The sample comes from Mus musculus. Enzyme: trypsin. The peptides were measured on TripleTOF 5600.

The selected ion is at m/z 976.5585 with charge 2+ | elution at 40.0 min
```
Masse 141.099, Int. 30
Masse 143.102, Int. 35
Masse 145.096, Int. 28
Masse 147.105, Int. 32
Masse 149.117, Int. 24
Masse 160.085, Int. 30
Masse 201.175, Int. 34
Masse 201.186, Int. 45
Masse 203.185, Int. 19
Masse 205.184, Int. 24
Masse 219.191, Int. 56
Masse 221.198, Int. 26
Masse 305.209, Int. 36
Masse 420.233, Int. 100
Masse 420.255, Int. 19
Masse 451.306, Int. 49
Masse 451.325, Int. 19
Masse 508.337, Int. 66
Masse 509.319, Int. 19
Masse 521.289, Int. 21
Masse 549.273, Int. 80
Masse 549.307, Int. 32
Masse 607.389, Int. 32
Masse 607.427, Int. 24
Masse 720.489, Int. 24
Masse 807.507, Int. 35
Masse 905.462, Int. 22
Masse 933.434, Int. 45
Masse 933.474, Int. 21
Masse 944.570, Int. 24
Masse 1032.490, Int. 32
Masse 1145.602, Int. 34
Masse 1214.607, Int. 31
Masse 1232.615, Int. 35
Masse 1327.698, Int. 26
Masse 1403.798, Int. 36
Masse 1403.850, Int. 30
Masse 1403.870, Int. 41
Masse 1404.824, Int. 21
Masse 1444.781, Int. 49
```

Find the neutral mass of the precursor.
The value is 1951.102 Da, the product of (m/z − 1.00728) and 2.

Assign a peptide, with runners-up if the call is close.
(itraq8)-DEPTGEVLSLVGK(itraq8)
Est. probability: 99%
Alternative assignments: n/a

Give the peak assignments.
{"451.325": "y1", "508.337": "y2", "720.489": "y4", "1403.850": "y11", "420.233": "b1", "549.273": "b2", "933.434": "b6", "1145.602": "b8", "1232.615": "b9", "1444.781": "b11", "1214.607": "b9-H2O", "1327.698": "b10-H2O", "521.289": "a2", "305.209": "whole tag"}

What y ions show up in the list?
y1, y2, y4 and y11.

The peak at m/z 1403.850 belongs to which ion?
m/z 1403.850 is assigned as y11, that is, the last 11 residues (PTGEVLSLVGK), charge 1+.

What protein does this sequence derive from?
U5 small nuclear ribonucleoprotein 200 kDa helicase (Snrnp200, Q6P4T2), residues 34 to 46.